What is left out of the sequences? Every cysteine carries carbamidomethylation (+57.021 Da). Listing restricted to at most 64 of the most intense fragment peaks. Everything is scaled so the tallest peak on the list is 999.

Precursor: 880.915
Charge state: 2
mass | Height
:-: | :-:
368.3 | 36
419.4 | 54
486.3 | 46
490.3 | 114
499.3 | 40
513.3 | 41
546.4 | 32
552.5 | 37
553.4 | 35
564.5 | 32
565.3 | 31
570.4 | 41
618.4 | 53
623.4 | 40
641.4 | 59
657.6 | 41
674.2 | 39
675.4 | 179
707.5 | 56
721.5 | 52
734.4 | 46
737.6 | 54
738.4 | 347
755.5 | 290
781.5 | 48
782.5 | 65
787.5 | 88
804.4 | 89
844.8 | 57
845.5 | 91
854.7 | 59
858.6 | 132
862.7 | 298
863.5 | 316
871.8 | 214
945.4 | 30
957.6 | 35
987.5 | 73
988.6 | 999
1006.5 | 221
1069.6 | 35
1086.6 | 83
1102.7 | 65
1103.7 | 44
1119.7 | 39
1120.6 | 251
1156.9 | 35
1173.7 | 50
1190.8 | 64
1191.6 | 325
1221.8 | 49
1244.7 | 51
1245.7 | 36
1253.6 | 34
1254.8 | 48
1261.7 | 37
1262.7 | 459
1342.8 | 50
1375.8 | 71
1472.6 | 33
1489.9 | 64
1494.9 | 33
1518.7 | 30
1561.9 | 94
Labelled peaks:
- 419.4: y3
- 490.3: y4
- 618.4: y5
- 675.4: y6
- 804.4: y7
- 1262.7: y11
- 1375.8: y12
- 1561.9: y14
- 781.5: y14 2+
- 845.5: y15 2+
- 499.3: b5
- 957.6: b9
- 1086.6: b10
- 1342.8: b13
- 787.5: y7-NH3
- 1244.7: y11-H2O
- 368.3: b4-H2O
- 1069.6: b10-NH3
- 1253.6: b12-H2O
- 1472.6: b14-NH3
- 871.8: prec-H2O 2+
Top hit: AQGEISANWEGQAFSR(+10.01) - 80%; else AQGEIASNWEGQAFSR(+10.01) - 20%
Two adjacent residues could be the other way round.
Observed mass: 1759.815 Da

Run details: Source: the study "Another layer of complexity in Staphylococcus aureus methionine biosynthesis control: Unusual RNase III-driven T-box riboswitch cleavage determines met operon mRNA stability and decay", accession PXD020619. The origin of the sample is Staphylococcus aureus subsp. aureus str. Newman. Sample details: strain: Newman; material: cells; medium: chemically defined medium without methionine; treatment: methionine addition after methionine deprivation; dose: 10 mM methionine. Proteolytic enzyme: trypsin. Fragments were measured at unit resolution, so match them within 0.5 m/z.